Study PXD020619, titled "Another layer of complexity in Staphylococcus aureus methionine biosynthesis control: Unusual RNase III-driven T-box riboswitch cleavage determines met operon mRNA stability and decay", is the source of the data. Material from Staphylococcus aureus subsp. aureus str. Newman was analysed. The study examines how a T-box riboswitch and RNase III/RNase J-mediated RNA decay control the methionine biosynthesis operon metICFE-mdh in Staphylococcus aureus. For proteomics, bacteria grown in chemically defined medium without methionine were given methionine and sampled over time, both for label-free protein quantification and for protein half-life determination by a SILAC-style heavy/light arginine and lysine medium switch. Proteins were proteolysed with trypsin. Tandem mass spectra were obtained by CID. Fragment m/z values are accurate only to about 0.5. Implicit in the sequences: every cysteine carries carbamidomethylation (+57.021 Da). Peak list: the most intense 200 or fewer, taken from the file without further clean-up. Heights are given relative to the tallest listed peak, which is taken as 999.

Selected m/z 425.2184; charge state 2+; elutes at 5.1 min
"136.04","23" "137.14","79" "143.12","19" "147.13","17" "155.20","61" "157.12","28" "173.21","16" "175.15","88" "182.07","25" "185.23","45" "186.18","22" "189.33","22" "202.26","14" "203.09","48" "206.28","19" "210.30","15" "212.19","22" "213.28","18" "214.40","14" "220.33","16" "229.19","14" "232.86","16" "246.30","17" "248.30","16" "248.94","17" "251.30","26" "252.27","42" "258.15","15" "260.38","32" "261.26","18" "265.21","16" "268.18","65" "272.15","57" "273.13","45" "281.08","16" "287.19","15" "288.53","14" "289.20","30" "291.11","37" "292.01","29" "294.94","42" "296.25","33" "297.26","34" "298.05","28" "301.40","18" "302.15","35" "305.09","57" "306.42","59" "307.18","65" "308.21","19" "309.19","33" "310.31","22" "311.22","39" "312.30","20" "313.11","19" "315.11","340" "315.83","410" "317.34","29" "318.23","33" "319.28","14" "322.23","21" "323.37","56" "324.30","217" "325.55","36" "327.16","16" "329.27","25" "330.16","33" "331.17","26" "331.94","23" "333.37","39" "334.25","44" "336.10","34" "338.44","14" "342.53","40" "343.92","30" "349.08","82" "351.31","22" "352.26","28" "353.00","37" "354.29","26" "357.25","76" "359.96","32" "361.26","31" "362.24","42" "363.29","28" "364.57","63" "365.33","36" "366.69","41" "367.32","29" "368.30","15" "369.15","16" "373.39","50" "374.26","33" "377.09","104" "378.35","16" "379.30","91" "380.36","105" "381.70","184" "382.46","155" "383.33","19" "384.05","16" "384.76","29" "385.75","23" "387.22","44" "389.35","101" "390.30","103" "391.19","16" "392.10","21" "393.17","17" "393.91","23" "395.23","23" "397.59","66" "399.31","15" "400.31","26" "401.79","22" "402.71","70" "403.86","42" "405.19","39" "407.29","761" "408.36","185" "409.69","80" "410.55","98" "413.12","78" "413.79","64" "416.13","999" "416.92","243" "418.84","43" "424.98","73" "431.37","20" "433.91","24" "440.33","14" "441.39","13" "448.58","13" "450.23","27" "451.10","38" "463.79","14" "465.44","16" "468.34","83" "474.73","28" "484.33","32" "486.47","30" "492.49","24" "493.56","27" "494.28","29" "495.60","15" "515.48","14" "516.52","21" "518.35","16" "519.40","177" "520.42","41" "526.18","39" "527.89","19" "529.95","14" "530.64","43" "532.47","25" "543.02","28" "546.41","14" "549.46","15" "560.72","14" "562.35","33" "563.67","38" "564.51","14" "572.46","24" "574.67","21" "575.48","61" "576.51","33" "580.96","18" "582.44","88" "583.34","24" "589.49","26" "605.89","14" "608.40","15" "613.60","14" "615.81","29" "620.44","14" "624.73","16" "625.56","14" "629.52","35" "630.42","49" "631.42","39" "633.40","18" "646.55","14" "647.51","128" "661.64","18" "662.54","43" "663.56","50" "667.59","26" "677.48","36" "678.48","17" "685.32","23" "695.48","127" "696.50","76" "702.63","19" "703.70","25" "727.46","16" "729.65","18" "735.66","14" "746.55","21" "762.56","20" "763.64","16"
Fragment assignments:
mz,ion
519.40,y4
647.51,y5
324.30,y5²⁺
468.34,b4
582.44,b5
695.48,b6
185.23,b2-H2O
677.48,b6-H2O
175.15,a2
416.13,prec-H2O²⁺
520.42,y4+i
583.34,b5+i
678.48,b6-H2O+i
696.50,b6+i
Peptide: SDQHNLK(+8.01) (near certain, 99%)
PTMs: a heavy SILAC label on K7
Calculated monoisotopic mass: 848.4232 Da
Intensity explained: 21%
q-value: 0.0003
From protein: HTH-type transcriptional regulator MgrA (mgrA, P0C1S0)
Species: Staphylococcus aureus
Precursor neutral mass: 848.422 Da